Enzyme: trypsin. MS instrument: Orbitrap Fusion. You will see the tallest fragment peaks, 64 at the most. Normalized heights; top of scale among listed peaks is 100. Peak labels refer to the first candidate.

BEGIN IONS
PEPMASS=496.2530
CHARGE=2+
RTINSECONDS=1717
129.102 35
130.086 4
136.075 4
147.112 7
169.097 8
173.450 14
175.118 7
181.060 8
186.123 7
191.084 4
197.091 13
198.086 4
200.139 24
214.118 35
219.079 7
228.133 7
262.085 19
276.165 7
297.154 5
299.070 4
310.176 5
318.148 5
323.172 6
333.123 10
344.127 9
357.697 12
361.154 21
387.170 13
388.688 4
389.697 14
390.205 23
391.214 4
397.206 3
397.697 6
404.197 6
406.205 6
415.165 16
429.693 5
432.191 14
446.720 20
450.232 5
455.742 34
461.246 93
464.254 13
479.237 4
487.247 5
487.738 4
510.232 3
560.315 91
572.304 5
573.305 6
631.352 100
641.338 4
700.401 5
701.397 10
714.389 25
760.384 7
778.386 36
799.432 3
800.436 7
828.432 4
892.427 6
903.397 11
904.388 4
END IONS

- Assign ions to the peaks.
  175.118 → y1+ +R
276.165 → y2+ +T
390.205 → y3+ +N
461.246 → y4+ +A
560.315 → y5+ +V
631.352 → y6+ +A
778.386 → y7+ +M(+15.99)
389.697 → y7++
892.427 → y8+ +N
446.720 → y8++
214.118 → b2+ +VN
361.154 → b3+ +M(+15.99)
432.191 → b4+ +A
714.389 → y7-CH4SO+
760.384 → y7-H2O+
357.697 → y7-CH4SO++
828.432 → y8-CH4SO+
197.091 → b2-NH3+
297.154 → b3-CH4SO+
344.127 → b3-NH3+
415.165 → b4-NH3+
186.123 → a2+
404.197 → a4+
464.254 → parent-CH4SO++
487.247 → parent-H2O++
487.738 → parent-NH3++
191.084 → internal M(+15.99)A-CO
219.079 → internal M(+15.99)A
262.085 → internal NM(+15.99)
318.148 → internal M(+15.99)AV
333.123 → internal NM(+15.99)A

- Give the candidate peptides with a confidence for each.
  VNM(+15.99)AVANTR
Assignment confidence: near certain, 99%

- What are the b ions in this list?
  b2, b3 and b4.